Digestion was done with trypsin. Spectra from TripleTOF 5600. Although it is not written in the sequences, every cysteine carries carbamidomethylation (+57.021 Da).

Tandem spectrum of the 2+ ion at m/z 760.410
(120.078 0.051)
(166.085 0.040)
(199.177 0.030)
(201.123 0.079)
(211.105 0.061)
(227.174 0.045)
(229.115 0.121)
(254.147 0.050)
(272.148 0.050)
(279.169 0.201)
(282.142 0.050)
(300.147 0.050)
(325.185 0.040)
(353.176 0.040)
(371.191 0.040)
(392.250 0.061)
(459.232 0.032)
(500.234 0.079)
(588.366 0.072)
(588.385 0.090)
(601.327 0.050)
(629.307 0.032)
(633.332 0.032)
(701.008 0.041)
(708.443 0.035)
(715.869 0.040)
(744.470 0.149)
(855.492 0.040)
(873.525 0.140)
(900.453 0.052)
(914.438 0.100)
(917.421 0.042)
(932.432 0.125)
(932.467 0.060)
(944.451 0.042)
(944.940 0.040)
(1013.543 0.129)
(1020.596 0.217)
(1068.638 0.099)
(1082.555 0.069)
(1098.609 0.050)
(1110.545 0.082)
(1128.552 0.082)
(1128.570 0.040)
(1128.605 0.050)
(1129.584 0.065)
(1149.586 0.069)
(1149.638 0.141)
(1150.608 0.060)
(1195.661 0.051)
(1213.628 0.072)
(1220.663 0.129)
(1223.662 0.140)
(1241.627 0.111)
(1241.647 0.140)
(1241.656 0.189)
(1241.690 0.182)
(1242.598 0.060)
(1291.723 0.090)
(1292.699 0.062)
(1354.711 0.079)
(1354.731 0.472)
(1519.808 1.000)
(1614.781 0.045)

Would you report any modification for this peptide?
Negative.

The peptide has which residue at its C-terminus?
Phenylalanine, written F.

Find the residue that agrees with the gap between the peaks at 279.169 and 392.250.
The peaks are 113.081 apart, matching leucine or isoleucine (L/I) with residue mass 113.084.

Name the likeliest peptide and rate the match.
EVAAEFERPVLLF
Probability correct: 99%

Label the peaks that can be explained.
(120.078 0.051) [unknown]
(166.085 0.040) [y1]
(199.177 0.030) [int. LL-CO]
(201.123 0.079) [a2]
(211.105 0.061) [b2-H2O]
(227.174 0.045) [int. LL]
(229.115 0.121) [b2]
(254.147 0.050) [unknown]
(272.148 0.050) [unknown]
(279.169 0.201) [y2]
(282.142 0.050) [b3-H2O]
(300.147 0.050) [b3]
(325.185 0.040) [unknown]
(353.176 0.040) [b4-H2O]
(371.191 0.040) [b4]
(392.250 0.061) [y3]
(459.232 0.032) [unknown]
(500.234 0.079) [b5]
(588.366 0.072) [y5]
(588.385 0.090) [unknown]
(601.327 0.050) [unknown]
(629.307 0.032) [b6-H2O]
(633.332 0.032) [unknown]
(701.008 0.041) [unknown]
(708.443 0.035) [unknown]
(715.869 0.040) [unknown]
(744.470 0.149) [y6]
(855.492 0.040) [y7-H2O]
(873.525 0.140) [y7]
(900.453 0.052) [unknown]
(914.438 0.100) [b8-H2O]
(917.421 0.042) [unknown]
(932.432 0.125) [b8]
(932.467 0.060) [unknown]
(944.451 0.042) [unknown]
(944.940 0.040) [unknown]
(1013.543 0.129) [unknown]
(1020.596 0.217) [y8]
(1068.638 0.099) [unknown]
(1082.555 0.069) [unknown]
(1098.609 0.050) [unknown]
(1110.545 0.082) [b10-H2O]
(1128.552 0.082) [unknown]
(1128.570 0.040) [b10]
(1128.605 0.050) [unknown]
(1129.584 0.065) [unknown]
(1149.586 0.069) [unknown]
(1149.638 0.141) [y9]
(1150.608 0.060) [unknown]
(1195.661 0.051) [unknown]
(1213.628 0.072) [unknown]
(1220.663 0.129) [y10]
(1223.662 0.140) [b11-H2O]
(1241.627 0.111) [unknown]
(1241.647 0.140) [unknown]
(1241.656 0.189) [b11]
(1241.690 0.182) [unknown]
(1242.598 0.060) [unknown]
(1291.723 0.090) [y11]
(1292.699 0.062) [unknown]
(1354.711 0.079) [unknown]
(1354.731 0.472) [b12]
(1519.808 1.000) [p]
(1614.781 0.045) [unknown]

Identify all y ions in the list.
y1, y2, y3, y5, y6, y7, y8, y9, y10 and y11.

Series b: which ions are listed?
b2, b3, b4, b5, b8, b10, b11 and b12.

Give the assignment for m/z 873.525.
The m/z 873.525 peak is y7, meaning the last 7 residues (ERPVLLF), charge 1+.